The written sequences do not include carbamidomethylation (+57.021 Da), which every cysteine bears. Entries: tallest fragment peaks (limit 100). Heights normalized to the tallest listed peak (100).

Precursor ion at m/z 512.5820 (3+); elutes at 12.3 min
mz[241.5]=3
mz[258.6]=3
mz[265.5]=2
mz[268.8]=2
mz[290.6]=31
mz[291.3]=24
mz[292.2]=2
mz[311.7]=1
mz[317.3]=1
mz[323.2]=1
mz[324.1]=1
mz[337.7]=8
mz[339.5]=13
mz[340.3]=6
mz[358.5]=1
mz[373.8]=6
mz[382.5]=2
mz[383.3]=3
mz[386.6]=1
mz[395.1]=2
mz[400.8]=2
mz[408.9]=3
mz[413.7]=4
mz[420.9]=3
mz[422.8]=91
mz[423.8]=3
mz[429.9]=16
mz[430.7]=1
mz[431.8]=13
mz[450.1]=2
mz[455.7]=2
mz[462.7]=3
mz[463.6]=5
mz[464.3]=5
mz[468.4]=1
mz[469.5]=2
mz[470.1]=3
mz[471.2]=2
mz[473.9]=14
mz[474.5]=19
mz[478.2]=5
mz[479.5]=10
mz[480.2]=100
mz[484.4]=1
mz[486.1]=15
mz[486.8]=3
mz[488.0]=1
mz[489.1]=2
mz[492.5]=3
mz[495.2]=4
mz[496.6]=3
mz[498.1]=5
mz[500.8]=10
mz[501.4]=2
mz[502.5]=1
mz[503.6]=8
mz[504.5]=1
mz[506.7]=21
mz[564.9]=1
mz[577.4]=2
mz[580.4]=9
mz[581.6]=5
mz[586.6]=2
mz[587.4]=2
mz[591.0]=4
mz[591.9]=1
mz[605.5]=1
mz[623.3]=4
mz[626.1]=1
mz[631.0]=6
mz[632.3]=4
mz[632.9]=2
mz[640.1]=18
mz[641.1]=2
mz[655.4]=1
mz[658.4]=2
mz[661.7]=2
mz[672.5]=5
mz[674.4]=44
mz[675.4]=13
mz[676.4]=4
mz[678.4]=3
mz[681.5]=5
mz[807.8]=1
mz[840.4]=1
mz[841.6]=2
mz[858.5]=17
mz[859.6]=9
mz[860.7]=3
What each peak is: y4 at 478.2 | y6 at 674.4 | y6++ at 337.7 | y8 at 858.5 | y8++ at 429.9 | y11++ at 640.1 | b5 at 678.4 | b7++ at 431.8 | y9-H3PO4++ at 464.3 | b5-H3PO4 at 580.4 | b5-H3PO4++ at 290.6 | b7-H2O++ at 422.8 | b12-H3PO4++ at 632.3 | b6-H3PO4++ or b5++ at 339.5 | p-H3PO4+++ at 480.2 | p-H2O+++ at 506.7 | y6 M+1 at 675.4 | y8 M+1 at 859.6
Match: TRPRS(+79.97)PSPVSSER
P(correct): 95%
Modifications: phosphorylation on S5
Elemental formula: C59H103N22O24P
Calculated monoisotopic mass: 1534.7253 Da
Explained intensity: 62%
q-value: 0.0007
Source protein: Titin (Ttn, A2ASS6)
Species: Mus musculus

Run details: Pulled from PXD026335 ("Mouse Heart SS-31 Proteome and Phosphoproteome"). Species: Mus musculus. Sample conditions: material: heart; extract: phosphopeptide enrichment (Fe-IMAC); method: LTQ Orbitrap Velos, CID ion trap MS/MS. For digestion, trypsin was used. For these spectra the fragmentation method was CID. MS2 resolution: low (0.5 m/z tolerance).